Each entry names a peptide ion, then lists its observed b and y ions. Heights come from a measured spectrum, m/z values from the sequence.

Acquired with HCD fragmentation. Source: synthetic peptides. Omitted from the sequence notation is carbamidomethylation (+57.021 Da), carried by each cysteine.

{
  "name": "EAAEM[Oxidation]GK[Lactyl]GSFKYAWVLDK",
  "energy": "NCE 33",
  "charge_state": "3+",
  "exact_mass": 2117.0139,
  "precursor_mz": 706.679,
  "peak_list": {"959.474": [12, "y16++"],"923.956": [9, "y15++"],"894.472": [13, "y7"],"859.435": [11, "y14++"],"785.917": [28, "y13++"],"731.409": [7, "y6"],"660.372": [14, "y5"],"474.292": [22, "y4"],"401.167": [6, "b4"],"375.224": [58, "y3"],"272.124": [16, "b3"],"262.140": [77, "y2"],"201.087": [100, "b2"],"147.113": [70, "y1"]}
}

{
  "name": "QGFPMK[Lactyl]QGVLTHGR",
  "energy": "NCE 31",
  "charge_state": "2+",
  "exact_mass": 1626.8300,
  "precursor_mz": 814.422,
  "peak_list": {"1499.779": [4, "y13"],"1442.757": [2, "y12"],"1295.689": [53, "y11"],"1198.636": [18, "y10"],"1067.596": [41, "y9"],"1045.514": [2, "b9"],"946.445": [3, "b8"],"867.480": [69, "y8"],"761.365": [10, "b6"],"750.393": [3, "y13++"],"739.421": [55, "y7"],"721.882": [32, "y12++"],"698.856": [2, "b12++"],"648.348": [100, "y11++"],"599.822": [9, "y10++"],"583.331": [38, "y5"],"561.249": [13, "b5"],"534.301": [10, "y9++"],"470.247": [35, "y4"],"445.215": [1, "b7++"],"434.243": [4, "y8++"],"369.199": [32, "y3"],"333.156": [60, "b3"],"232.140": [39, "y2"],"186.087": [49, "b2"],"175.119": [47, "y1"]}
}

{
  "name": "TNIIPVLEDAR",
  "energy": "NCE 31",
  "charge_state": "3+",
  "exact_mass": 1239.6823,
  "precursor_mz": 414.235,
  "peak_list": {"995.541": [6, "b9"],"799.431": [9, "y7"],"751.471": [1, "b7"],"702.378": [1, "y6"],"638.387": [14, "b6"],"603.310": [65, "y5"],"539.319": [9, "b5"],"490.226": [82, "y4"],"442.266": [29, "b4"],"400.219": [1, "y7++"],"361.183": [41, "y3"],"329.182": [75, "b3"],"246.156": [81, "y2"],"216.098": [100, "b2"],"181.095": [6, "y3++"],"175.119": [21, "y1"]}
}

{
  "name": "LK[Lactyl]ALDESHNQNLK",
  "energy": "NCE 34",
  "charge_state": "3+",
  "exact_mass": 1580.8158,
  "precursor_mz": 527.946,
  "peak_list": {"1197.586": [8, "y10"],"1084.502": [26, "y9"],"969.475": [10, "y8"],"840.432": [10, "y7"],"753.400": [10, "y6"],"742.398": [61, "b6"],"734.873": [18, "y12++"],"661.820": [9, "b11++"],"634.815": [38, "y11++"],"616.341": [20, "y5"],"599.297": [14, "y10++"],"542.755": [24, "y9++"],"420.720": [8, "y7++"],"385.245": [26, "b3"],"314.207": [29, "b2"],"260.197": [10, "y2"],"147.113": [100, "y1"]}
}

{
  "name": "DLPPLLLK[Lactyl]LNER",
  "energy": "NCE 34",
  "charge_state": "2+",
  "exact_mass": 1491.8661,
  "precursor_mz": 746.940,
  "peak_list": {"1264.762": [14, "y10"],"1167.710": [61, "y9"],"1070.657": [17, "y8"],"957.573": [33, "y7"],"844.489": [34, "y6"],"731.405": [25, "y5"],"649.392": [3, "b6"],"632.885": [100, "y10++"],"584.358": [22, "y9++"],"536.308": [2, "b5"],"531.289": [13, "y4"],"423.224": [2, "b4"],"422.748": [1, "y6++"],"418.204": [5, "y3"],"326.171": [2, "b3"],"304.162": [4, "y2"],"229.118": [8, "b2"],"175.119": [17, "y1"]}
}

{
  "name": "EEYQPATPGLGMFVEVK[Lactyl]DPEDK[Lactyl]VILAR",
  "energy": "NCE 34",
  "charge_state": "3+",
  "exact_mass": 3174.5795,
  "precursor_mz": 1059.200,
  "peak_list": {"1655.885": [11, "y13"],"1526.842": [9, "y12"],"1427.774": [29, "y11"],"1229.649": [9, "y21++"],"1227.658": [48, "y10"],"1112.631": [100, "y9"],"886.536": [10, "y7"],"771.509": [21, "y6"],"718.304": [7, "b6"],"571.393": [7, "y5"],"550.214": [11, "b4"],"472.324": [12, "y4"],"359.240": [18, "y3"],"259.092": [15, "b2"],"246.156": [11, "y2"],"175.119": [48, "y1"]}
}

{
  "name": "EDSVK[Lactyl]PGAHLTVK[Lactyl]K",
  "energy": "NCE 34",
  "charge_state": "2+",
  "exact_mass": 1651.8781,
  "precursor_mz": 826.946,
  "peak_list": {"1506.780": [1, "b13"],"1321.784": [2, "y11"],"1306.664": [2, "b12"],"1222.715": [15, "y10"],"1207.595": [2, "b11"],"1106.548": [1, "b10"],"1022.599": [100, "y9"],"993.464": [2, "b9"],"925.547": [7, "y8"],"868.525": [2, "y7"],"797.488": [7, "y6"],"728.346": [1, "b6"],"704.912": [1, "y12++"],"660.429": [6, "y5"],"631.293": [2, "b5"],"611.861": [11, "y10++"],"547.345": [9, "y4"],"511.803": [10, "y9++"],"463.277": [1, "y8++"],"446.297": [3, "y3"],"431.177": [5, "b4"],"393.187": [1, "b7++"],"347.229": [13, "y2"],"332.109": [14, "b3"],"245.077": [5, "b2"],"147.113": [5, "y1"]}
}

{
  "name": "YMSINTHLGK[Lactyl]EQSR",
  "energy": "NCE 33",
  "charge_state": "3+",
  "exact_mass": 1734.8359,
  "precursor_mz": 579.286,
  "peak_list": {"1241.623": [14, "y10"],"1127.580": [12, "y9"],"1026.533": [31, "y8"],"889.474": [61, "y7"],"786.894": [22, "y13++"],"776.390": [100, "y6"],"721.373": [75, "y12++"],"719.368": [11, "y5"],"677.857": [7, "y11++"],"621.315": [22, "y10++"],"564.294": [15, "y9++"],"513.770": [28, "y8++"],"390.210": [9, "y3"],"295.111": [17, "b2"],"175.119": [37, "y1"]}
}

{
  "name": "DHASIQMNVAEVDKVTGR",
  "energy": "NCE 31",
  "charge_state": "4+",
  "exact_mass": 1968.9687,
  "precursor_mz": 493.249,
  "peak_list": {"1187.638": [2, "y11"],"1073.595": [4, "y10"],"974.527": [25, "y9"],"903.489": [18, "y8"],"897.388": [14, "b8"],"859.449": [1, "y16++"],"783.345": [9, "b7"],"774.447": [26, "y7"],"675.378": [45, "y6"],"659.843": [42, "y12++"],"652.305": [39, "b6"],"594.323": [39, "y11++"],"580.286": [2, "b16+++"],"560.352": [57, "y5"],"537.301": [37, "y10++"],"524.246": [44, "b5"],"498.732": [4, "b9++"],"487.767": [100, "y9++"],"452.248": [27, "y8++"],"449.198": [7, "b8++"],"432.257": [24, "y4"],"411.162": [50, "b4"],"392.176": [4, "b7++"],"387.727": [18, "y7++"],"338.193": [17, "y6++"],"333.188": [62, "y3"],"326.656": [11, "b6++"],"324.130": [22, "b3"],"280.679": [1, "y5++"],"262.627": [4, "b5++"],"253.093": [40, "b2"],"232.140": [7, "y2"],"175.119": [32, "y1"],"127.050": [2, "b2++"]}
}

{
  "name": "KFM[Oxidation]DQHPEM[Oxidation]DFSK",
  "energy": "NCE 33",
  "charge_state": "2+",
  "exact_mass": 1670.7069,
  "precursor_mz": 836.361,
  "peak_list": {"1291.508": [6, "b10"],"1249.515": [10, "y10"],"1134.488": [10, "y9"],"1029.446": [12, "b8"],"1006.430": [21, "y8"],"900.403": [5, "b7"],"869.371": [100, "y7"],"803.350": [72, "b6"],"719.792": [10, "b11++"],"698.779": [7, "y11++"],"666.292": [5, "b5"],"646.258": [16, "b10++"],"643.276": [13, "y5"],"588.744": [5, "b9++"],"567.748": [6, "y9++"],"538.233": [27, "b4"],"515.227": [5, "b8++"],"496.240": [19, "y4"],"423.206": [7, "b3"],"381.213": [60, "y3"],"276.171": [10, "b2"],"234.145": [60, "y2"],"147.113": [29, "y1"]}
}

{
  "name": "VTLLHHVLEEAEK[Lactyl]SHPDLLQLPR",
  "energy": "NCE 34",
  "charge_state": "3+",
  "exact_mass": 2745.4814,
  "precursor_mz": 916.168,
  "peak_list": {"1947.018": [4, "y16"],"1658.875": [4, "b14"],"1575.849": [4, "y13"],"1571.843": [6, "b13"],"1375.769": [5, "y11"],"1371.727": [10, "b12"],"1175.653": [16, "y10"],"1171.647": [6, "b10"],"1160.606": [15, "y19++"],"1117.594": [3, "b19++"],"1092.076": [31, "y18++"],"1088.621": [17, "y9"],"1023.547": [22, "y17++"],"974.013": [18, "y16++"],"951.562": [100, "y8"],"917.471": [4, "y15++"],"913.562": [6, "b8"],"898.471": [4, "b15++"],"854.509": [6, "y7"],"800.478": [9, "b7"],"788.428": [5, "y13++"],"786.425": [10, "b13++"],"739.482": [25, "y6"],"701.409": [15, "b6"],"688.388": [5, "y11++"],"626.398": [6, "y5"],"564.350": [17, "b5"],"544.814": [9, "y9++"],"513.314": [5, "y4"],"314.207": [12, "b3"],"272.172": [9, "y2"],"201.123": [11, "b2"],"175.119": [21, "y1"]}
}

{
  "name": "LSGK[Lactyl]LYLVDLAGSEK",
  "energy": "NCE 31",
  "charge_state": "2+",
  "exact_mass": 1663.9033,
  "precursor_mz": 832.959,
  "peak_list": {"1518.805": [1, "b14"],"1464.794": [9, "y13"],"1407.773": [4, "y12"],"1207.657": [72, "y11"],"1094.573": [88, "y10"],"1061.588": [1, "b9"],"946.561": [3, "b8"],"931.509": [81, "y9"],"847.492": [4, "b7"],"818.425": [71, "y8"],"759.906": [14, "b14++"],"734.408": [22, "b6"],"719.357": [57, "y7"],"604.332": [44, "y11++"],"604.330": [44, "y6"],"571.345": [7, "b5"],"491.246": [35, "y5"],"458.261": [100, "b4"],"420.209": [30, "y4"],"363.187": [9, "y3"],"276.155": [5, "y2"],"258.145": [45, "b3"],"201.123": [35, "b2"],"147.113": [12, "y1"]}
}

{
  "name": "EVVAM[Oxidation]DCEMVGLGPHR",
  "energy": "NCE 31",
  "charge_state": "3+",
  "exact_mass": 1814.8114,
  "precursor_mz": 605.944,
  "peak_list": {"995.509": [4, "y9"],"866.466": [11, "y8"],"735.426": [14, "y7"],"636.358": [100, "y6"],"579.336": [12, "y5"],"498.258": [14, "y9++"],"466.252": [61, "y4"],"409.231": [18, "y3"],"399.224": [5, "b4"],"368.217": [3, "y7++"],"318.682": [7, "y6++"],"312.178": [6, "y2"],"233.630": [7, "y4++"],"229.118": [31, "b2"],"205.119": [9, "y3++"],"175.119": [50, "y1"]}
}